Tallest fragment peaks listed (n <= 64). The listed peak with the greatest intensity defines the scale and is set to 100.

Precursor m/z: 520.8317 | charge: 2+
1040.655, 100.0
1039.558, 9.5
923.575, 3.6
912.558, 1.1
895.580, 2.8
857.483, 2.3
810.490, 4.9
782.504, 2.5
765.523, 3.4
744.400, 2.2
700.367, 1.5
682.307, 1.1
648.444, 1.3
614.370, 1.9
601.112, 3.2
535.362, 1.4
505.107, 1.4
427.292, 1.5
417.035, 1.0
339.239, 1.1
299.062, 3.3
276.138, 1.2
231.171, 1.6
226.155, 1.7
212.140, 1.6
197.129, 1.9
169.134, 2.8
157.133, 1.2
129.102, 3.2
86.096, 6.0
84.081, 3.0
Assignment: KM[Oxidation]PKIPVLV (probable)
Elemental formula: C49H89N11O11S; Intensity explained: 76%; Bonds covered: 5 of 8; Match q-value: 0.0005; Protein: TRPM8 channel-associated factor 1 (TCAF1, Q9Y4C2); Residues: 198-206; Species: Homo sapiens; Residues whose order the peaks leave open: P3-I5, P6-V7
Assignments: y2 (231.171), y4 (427.292), y7 (765.523), y8 (912.558), b2 (276.138), b5 (614.370), b7 (810.490), b8 (923.575), b2-CH4SO (212.140), a8 (895.580), precursor (1040.655), Imm-K-NH3 (84.081), Imm-L/I (86.096)

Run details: The analysed material came from Homo sapiens. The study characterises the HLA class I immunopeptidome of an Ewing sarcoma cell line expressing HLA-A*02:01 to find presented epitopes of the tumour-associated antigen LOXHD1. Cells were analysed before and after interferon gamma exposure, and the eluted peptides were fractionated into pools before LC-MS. Experimental condition: run type: fraction series; strain: SK-N-MC expressing HLA-A*02:01; material: cells; health: Ewing sarcoma; treatment: untreated; extract: HLA class I peptides (bb7.2 immunoprecipitation); fraction: 8. No protease step here; the peptides were measured undigested. What were the spectra measured on? Orbitrap Fusion.